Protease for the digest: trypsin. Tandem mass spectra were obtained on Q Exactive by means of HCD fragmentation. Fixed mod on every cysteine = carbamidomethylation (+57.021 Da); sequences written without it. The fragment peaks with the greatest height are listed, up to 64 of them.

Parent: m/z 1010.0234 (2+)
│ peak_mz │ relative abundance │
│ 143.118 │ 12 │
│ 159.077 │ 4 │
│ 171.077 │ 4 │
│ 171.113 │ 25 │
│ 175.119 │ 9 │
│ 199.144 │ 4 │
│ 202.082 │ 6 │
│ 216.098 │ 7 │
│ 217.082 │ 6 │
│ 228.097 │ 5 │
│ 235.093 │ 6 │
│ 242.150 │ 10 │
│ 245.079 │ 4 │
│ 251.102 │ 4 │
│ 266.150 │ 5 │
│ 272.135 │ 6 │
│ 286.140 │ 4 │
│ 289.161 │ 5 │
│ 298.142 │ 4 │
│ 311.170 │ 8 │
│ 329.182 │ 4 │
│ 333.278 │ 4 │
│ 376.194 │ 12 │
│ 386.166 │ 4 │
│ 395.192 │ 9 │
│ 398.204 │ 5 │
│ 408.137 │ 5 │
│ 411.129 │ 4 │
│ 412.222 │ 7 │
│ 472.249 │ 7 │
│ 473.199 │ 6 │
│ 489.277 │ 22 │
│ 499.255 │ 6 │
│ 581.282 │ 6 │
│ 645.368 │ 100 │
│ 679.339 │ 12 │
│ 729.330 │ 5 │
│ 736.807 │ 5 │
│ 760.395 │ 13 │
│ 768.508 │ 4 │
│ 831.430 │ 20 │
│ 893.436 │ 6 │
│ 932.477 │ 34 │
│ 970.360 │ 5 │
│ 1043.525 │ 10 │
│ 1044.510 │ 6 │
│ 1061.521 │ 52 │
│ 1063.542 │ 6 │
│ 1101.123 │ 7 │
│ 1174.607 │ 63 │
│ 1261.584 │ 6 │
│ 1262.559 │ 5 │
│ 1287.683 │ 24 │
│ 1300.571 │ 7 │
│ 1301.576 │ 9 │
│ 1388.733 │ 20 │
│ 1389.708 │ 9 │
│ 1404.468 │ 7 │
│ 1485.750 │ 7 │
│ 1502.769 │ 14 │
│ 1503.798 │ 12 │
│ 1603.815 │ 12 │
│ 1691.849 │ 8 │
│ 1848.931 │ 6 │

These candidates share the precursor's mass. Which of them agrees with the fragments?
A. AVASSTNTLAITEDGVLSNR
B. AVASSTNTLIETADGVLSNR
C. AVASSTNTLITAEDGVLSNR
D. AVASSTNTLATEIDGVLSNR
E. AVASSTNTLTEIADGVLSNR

Pick B, AVASSTNTLIETADGVLSNR.

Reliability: confident, 99%
Peaks accounted for:
m/z 175.12: y(1)
m/z 289.16: y(2)
m/z 376.19: y(3)
m/z 489.28: y(4)
m/z 645.37: y(6)
m/z 760.40: y(7)
m/z 831.43: y(8)
m/z 932.48: y(9)
m/z 1061.52: y(10)
m/z 1174.61: y(11)
m/z 1287.68: y(12)
m/z 1388.73: y(13)
m/z 1502.77: y(14)
m/z 1603.82: y(15)
m/z 1848.93: y(18)
m/z 171.11: b(2)
m/z 242.15: b(3)
m/z 329.18: b(4)
m/z 272.14: y(2)-NH3
m/z 472.25: y(4)-NH3
m/z 1043.53: y(10)-H2O
m/z 1485.75: y(14)-NH3
m/z 311.17: b(4)-H2O
m/z 398.20: b(5)-H2O
m/z 499.26: b(6)-H2O
m/z 143.12: a(2)
m/z 159.08: int. AS
m/z 202.08: int. SN
m/z 216.10: int. TN